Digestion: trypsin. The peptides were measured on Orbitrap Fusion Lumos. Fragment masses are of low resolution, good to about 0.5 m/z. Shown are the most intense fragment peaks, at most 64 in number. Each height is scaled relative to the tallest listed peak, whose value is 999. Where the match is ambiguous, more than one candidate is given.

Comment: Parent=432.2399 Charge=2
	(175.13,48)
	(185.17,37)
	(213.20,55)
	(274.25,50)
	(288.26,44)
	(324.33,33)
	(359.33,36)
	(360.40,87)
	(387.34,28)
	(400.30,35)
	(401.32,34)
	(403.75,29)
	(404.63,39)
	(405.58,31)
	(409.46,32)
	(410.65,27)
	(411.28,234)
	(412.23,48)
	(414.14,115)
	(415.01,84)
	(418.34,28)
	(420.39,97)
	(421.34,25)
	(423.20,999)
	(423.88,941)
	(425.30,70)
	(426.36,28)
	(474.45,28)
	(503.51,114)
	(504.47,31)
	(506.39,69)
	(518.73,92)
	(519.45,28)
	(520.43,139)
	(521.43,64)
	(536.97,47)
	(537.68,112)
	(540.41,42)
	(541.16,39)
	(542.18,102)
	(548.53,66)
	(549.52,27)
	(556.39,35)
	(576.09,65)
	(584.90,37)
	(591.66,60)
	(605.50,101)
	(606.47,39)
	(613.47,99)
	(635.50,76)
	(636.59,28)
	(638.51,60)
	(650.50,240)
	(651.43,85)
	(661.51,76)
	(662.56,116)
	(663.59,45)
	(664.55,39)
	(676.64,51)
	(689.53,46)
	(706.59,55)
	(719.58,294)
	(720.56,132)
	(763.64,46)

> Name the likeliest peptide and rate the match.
{"GSGGGIFLR": "99%"}

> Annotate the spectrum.
548.53 is y4, 605.50 is y5, 662.56 is y6, 719.58 is y7, 360.40 is y7²⁺, 689.53 is b8, 418.34 is y3-NH3, 411.28 is b6-H2O, 661.51 is a8, 423.20 is prec-H2O²⁺, 412.23 is b6-H2O 13C, 549.52 is y4 13C, 606.47 is y5 13C, 663.59 is y6 13C, 720.56 is y7 13C